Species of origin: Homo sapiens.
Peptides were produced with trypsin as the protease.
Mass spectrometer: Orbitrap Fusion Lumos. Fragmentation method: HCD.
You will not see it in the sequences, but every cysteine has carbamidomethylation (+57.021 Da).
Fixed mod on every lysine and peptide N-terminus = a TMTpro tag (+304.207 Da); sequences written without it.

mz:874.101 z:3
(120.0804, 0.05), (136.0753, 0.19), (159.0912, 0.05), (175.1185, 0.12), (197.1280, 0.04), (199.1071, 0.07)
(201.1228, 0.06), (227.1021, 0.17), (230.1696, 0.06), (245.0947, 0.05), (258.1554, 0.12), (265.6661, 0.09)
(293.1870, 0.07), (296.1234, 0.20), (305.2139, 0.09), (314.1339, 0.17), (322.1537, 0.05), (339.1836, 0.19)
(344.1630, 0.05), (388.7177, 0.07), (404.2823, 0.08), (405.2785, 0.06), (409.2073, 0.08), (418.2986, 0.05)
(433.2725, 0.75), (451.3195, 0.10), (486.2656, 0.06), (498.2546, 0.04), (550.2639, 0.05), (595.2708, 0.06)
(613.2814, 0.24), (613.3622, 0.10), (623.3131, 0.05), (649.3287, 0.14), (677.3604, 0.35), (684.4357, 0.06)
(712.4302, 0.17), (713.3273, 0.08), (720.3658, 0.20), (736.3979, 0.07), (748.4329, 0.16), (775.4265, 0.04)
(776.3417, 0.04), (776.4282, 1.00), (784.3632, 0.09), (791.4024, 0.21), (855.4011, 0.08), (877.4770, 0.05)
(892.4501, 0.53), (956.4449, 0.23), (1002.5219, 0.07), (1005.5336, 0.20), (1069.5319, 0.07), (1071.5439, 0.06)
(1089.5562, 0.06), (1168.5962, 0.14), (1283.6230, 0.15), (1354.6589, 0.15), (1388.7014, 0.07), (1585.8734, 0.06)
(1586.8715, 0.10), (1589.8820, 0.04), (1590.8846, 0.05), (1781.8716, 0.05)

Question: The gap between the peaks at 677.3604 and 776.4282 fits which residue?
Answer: Between the peaks lies a gap of 99.0678, matching valine (V), for which the residue mass is 99.0684.

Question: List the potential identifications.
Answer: QPM(+15.99)VPESLADYITAAYVEM(+15.99)R
Match probability: 99%

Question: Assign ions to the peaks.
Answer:
m/z 136.0753: imm(Y)
m/z 175.1185: y1
m/z 258.1554: y2-CH4SO
m/z 296.1234: internal-PES-H2O
m/z 305.2139: cleaved tag
m/z 314.1339: internal-PES
m/z 322.1537: y2
m/z 344.1630: internal-PM(+15.99)V
m/z 405.2785: a1
m/z 433.2725: b1
m/z 486.2656: y4-CH4SO
m/z 498.2546: internal-PESLA
m/z 550.2639: y4
m/z 613.2814: internal-PESLAD
m/z 613.3622: b3-CH4SO
m/z 649.3287: y5-CH4SO
m/z 677.3604: b3
m/z 712.4302: b4-CH4SO
m/z 713.3273: y5
m/z 720.3658: y6-CH4SO
m/z 748.4329: a4
m/z 776.4282: b4
m/z 784.3632: y6
m/z 791.4024: y7-CH4SO
m/z 855.4011: y7
m/z 892.4501: y8-CH4SO
m/z 956.4449: y8
m/z 1002.5219: b6
m/z 1005.5336: y9-CH4SO
m/z 1069.5319: y9
m/z 1071.5439: b7-H2O
m/z 1089.5562: b7
m/z 1168.5962: y10-CH4SO
m/z 1283.6230: y11-CH4SO
m/z 1354.6589: y12-CH4SO
m/z 1388.7014: b10